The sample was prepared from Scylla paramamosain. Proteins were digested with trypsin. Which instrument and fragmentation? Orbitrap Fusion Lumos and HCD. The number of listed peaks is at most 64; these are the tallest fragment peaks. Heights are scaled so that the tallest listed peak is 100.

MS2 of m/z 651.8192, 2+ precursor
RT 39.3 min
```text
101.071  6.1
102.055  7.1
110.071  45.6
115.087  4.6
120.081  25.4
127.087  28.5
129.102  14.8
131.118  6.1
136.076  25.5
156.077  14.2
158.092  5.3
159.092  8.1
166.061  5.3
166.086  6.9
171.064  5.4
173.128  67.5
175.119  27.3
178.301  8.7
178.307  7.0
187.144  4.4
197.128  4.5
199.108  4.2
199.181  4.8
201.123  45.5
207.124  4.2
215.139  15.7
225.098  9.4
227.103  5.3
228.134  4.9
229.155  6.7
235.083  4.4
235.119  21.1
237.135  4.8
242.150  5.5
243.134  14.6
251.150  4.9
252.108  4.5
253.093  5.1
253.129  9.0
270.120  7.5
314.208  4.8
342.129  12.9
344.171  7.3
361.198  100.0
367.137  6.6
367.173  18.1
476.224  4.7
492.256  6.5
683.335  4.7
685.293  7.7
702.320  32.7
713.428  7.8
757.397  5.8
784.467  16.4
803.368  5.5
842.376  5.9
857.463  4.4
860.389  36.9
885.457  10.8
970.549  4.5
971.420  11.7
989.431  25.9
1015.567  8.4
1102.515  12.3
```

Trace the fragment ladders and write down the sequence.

In neutral form, the 2+ precursor at m/z 651.8192 has a mass of 1301.624 Da.

Beginning at water plus a proton (19.018), read the y ions from the C-terminus:
y1 175.119: +156.101 = R
y2 361.198: +186.079 = W
y3 476.224: +115.026 = D
y5 702.320: +226.096 = a gap that may be E + P (this step gives no order)
y6 803.368: +101.048 = T
y7 860.389: +57.021 = G
y8 989.431: +129.042 = E
y9 1102.515: +113.084 = L/I
Interval from the last y ion to the full peptide (MH+): 200.12 = a gap that may be L/I + S, or T + V (this step gives no order)

b ladder, starting at 1.007 for a proton, read from the N-terminus:
b2 201.123: +200.116 = a gap that may be L/I + S, or T + V (this step gives no order)
b3 314.208: +113.085 = L/I

Together the steps give <gap 200.116>LEGT<gap 226.096>DWR, with each open stretch written as its mass. Read L as L or I.

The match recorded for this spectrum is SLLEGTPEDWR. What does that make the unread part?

SL weighs 200.116, for the gap of 200.116.
PE weighs 226.095, for the gap of 226.096.
The whole peptide comes to 1301.625 Da, against 1301.624 measured.

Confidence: high
Ions assigned:
175.12 y1
361.20 y2
476.22 y3
702.32 y5
803.37 y6
860.39 y7
989.43 y8
1102.52 y9
201.12 b2
314.21 b3
158.09 y1-NH3
344.17 y2-NH3
685.29 y5-NH3
842.38 y7-H2O
971.42 y8-H2O
173.13 a2
199.11 internal TP
215.14 internal LE-CO
227.10 internal PE
243.13 internal LE
342.13 internal PED
102.06 immonium E
159.09 immonium W